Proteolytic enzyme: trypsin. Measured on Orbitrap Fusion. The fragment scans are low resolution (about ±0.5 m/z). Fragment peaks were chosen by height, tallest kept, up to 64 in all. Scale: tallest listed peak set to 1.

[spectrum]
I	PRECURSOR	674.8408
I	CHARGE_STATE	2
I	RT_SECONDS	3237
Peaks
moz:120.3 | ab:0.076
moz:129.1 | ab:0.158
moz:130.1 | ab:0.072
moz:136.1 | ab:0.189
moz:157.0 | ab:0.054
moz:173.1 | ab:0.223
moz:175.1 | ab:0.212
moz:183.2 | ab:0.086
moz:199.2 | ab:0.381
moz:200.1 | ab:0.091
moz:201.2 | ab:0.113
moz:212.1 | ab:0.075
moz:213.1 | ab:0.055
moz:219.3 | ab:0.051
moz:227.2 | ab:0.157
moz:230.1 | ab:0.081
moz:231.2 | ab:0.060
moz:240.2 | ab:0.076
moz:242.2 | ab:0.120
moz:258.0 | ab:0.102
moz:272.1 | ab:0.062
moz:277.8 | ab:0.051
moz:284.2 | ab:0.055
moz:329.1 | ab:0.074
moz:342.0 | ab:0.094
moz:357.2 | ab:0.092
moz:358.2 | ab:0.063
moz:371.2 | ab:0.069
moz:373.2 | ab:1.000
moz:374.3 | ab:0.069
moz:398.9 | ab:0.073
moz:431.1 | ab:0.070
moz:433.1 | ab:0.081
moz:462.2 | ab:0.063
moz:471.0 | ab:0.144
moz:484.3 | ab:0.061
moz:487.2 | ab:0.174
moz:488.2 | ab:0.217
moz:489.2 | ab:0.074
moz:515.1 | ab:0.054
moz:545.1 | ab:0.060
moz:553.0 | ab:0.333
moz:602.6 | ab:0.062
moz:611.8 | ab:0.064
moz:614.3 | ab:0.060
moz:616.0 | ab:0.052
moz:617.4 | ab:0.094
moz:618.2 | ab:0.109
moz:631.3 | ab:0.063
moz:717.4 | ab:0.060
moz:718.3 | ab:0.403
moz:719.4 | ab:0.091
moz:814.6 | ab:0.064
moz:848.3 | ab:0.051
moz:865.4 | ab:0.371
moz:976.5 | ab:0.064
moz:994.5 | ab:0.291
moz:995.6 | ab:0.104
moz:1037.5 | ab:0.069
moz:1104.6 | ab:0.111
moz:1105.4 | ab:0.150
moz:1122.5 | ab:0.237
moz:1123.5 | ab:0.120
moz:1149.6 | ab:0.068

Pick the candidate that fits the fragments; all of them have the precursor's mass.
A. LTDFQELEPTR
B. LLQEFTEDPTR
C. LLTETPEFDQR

Final answer: B, LLQEFTEDPTR. Per candidate, the matched b and y ions number 4 for A, 14 for B and 4 for C.

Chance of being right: 0.99
Peak assignments: 175.1 is y1; 373.2 is y3; 488.2 is y4; 617.4 is y5; 718.3 is y6; 865.4 is y7; 433.1 is y7++; 994.5 is y8; 1122.5 is y9; 618.2 is y10++; 227.2 is b2; 484.3 is b4; 631.3 is b5; 157.0 is y1-H2O; 1104.6 is y9-H2O; 1105.4 is y9-NH3; 553.0 is y9-H2O++; 614.3 is b5-NH3; 199.2 is a2; 374.3 is y3 iso1; 489.2 is y4 iso1; 719.4 is y6 iso1; 995.6 is y8 iso1; 1123.5 is y9 iso1